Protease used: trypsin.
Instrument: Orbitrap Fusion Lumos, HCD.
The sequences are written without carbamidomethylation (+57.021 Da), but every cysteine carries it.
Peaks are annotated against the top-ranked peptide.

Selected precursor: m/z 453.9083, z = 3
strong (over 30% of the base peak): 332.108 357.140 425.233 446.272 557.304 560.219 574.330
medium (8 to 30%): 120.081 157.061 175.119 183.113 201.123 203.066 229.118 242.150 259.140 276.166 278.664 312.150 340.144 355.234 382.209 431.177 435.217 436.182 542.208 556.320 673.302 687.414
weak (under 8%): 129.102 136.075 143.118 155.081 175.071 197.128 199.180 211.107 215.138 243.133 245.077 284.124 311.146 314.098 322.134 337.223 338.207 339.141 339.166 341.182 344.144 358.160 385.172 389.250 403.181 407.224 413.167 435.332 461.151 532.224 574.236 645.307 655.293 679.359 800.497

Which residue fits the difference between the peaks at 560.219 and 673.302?
The residue mass of leucine or isoleucine (L/I) is 113.084, which matches the gap of 113.083.

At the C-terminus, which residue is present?
Arginine, R.

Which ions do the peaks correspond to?
a2+ 175.071, y1+ 175.119, int LT-H2O 197.128, int EV-CO 201.123, b2+ 203.066, int EV-H2O 211.107, int LT 215.138, int EV 229.118, int IQ 242.150, int EI 243.133, int DE 245.077, y2-NH3+ 259.140, y2+ 276.166, y5-H2O++ 278.664, b3-H2O+ 314.098, b3+ 332.108, int DEV 344.144, int IIQ 355.234, int EVE 358.160, y3+ 389.250, a4+ 403.181, b4-H2O+ 413.167, b4+ 431.177, y4+ 446.272, a5+ 532.224, b5-H2O+ 542.208, y5-H2O+ 556.320, y5-NH3+ 557.304, b5+ 560.219, y5+ 574.330, a6+ 645.307, b6-H2O+ 655.293, b6+ 673.302, y6+ 687.414, y7+ 800.497

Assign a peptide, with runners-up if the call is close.
SDEVEIIQGLTR
Confidence: 99%

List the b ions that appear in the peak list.
b2, b3, b4, b5 and b6.